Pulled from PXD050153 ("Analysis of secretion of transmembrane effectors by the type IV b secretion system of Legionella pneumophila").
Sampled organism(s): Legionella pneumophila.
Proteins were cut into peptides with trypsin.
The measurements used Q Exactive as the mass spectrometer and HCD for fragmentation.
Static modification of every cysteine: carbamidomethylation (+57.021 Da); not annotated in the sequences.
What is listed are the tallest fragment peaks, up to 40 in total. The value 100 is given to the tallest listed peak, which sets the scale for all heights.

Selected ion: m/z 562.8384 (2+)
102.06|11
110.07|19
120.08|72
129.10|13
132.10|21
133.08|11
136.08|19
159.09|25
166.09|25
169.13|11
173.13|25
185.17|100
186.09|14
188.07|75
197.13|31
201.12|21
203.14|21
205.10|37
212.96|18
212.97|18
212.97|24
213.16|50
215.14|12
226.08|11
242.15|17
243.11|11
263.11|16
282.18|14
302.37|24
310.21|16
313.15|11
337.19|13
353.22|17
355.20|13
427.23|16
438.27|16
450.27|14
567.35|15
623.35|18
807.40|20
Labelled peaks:
mz,ion
132.10,y1 +L
203.14,y2 +A
213.16,b2 +VI
567.35,b6
427.23,y4-H2O
282.18,b3-H2O
353.22,b4-H2O
450.27,b5-H2O
185.17,a2
310.21,int. PVI
355.20,int. SAPV
438.27,int. PVIQ
623.35,int. PVIQNA
Candidate peptides:
1) VISAPVIQNAL, probable
Molecular formula: C51H89N13O15
Theoretical neutral mass: 1123.6601 Da
Intensity explained: 36%
Bond coverage: 4 of 10
Source protein: Protein translocase subunit SecD (secD, A0A128WSD9)
Protein's organism: Legionella pneumophila
Observed mass: 1123.662 Da
Order not fixed by the main ion series: V1-I2, S3-V6, I7-N9